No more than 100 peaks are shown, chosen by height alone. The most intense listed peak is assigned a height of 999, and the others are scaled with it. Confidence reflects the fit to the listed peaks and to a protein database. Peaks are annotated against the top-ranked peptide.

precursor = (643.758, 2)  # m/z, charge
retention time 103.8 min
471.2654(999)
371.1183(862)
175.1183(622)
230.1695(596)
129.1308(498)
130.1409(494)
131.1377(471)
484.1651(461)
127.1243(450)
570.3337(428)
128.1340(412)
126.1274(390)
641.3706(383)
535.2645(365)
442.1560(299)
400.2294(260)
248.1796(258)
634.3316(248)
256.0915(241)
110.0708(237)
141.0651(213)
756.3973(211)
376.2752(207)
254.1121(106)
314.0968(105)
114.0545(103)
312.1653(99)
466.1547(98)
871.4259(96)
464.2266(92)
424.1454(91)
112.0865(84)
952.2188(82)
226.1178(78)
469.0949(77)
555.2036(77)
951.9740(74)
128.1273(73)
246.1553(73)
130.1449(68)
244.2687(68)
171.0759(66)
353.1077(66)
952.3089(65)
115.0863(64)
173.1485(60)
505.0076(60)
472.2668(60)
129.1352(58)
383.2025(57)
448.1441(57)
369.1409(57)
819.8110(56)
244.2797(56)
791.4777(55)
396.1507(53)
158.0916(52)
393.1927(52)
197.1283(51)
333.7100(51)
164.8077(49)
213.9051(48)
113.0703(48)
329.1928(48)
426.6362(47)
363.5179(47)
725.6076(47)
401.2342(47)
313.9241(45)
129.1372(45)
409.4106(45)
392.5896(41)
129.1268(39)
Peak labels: y1 at 175.12 | y2 at 246.16 | y3 at 393.19 | y4 at 464.23 | y5 at 535.26 | y6 at 634.33 | b1 at 114.05 | b2 at 171.08 | y1-NH3 at 158.09 | y3-CH4SO at 329.19 | y4-CH4SO at 400.23 | y5-CH4SO at 471.27 | y6-CH4SO at 570.33 | y7-CH4SO at 641.37 | y8-CH4SO at 756.40 | y9-CH4SO at 871.43 | b3-H3PO4 at 254.11 | b4-H3PO4 at 369.14 | b5-H3PO4 at 484.17 | b6-H3PO4 at 555.20 | GT[+79.9663]DD internal at 469.09 | Imm-R-NH3 at 112.09 | tag reporter at 126.13 | tag reporter at 127.12 | tag reporter at 128.13 | tag reporter at 128.13 | tag reporter at 129.13 | tag reporter at 129.13 | tag reporter at 129.14 | tag reporter at 129.14 | tag reporter at 130.14 | tag reporter at 130.14 | tag reporter at 131.14 | y4-CH4SO M+1 at 401.23 | y5-CH4SO M+1 at 472.27
Peptide call: [+42.0106]-AGT[+79.9663]DDAVAAM[+15.9949]AR [99%]
PTMs: acetylation on the N-terminus, phosphorylation on T3 and oxidation on M10
Formula: C47H80N15O23PS
Calculated mass: 1285.5010 Da
Share of listed intensity explained: 63%
Cleavages seen: 8 of 11
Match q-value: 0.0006

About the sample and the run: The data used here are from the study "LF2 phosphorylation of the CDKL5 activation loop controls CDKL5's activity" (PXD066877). Sample organism: Chlamydomonas reinhardtii. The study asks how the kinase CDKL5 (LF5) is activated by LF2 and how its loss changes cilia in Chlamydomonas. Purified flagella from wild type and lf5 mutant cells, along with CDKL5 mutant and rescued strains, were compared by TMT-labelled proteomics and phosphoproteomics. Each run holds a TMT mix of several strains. Conditions of this sample: method: TMT 6-plex, Q Exactive Plus. The protease here was trypsin. Ion dissociation was performed by HCD.